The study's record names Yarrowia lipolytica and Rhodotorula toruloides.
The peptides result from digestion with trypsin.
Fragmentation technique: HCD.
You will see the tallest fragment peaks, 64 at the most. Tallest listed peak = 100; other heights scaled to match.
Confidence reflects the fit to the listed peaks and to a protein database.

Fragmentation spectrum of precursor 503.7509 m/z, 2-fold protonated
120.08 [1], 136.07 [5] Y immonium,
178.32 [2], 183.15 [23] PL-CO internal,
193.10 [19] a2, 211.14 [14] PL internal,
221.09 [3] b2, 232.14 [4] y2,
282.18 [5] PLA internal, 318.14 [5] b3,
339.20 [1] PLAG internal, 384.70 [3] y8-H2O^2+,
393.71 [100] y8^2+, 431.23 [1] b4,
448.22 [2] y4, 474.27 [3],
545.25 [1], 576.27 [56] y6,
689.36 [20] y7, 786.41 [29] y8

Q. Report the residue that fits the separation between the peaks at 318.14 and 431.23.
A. The spacing of 113.09 matches leucine or isoleucine (L/I), whose residue mass is 113.08.

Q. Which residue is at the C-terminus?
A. It is arginine (R).

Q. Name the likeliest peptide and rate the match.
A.
1. GYPLAGSEGR | 99%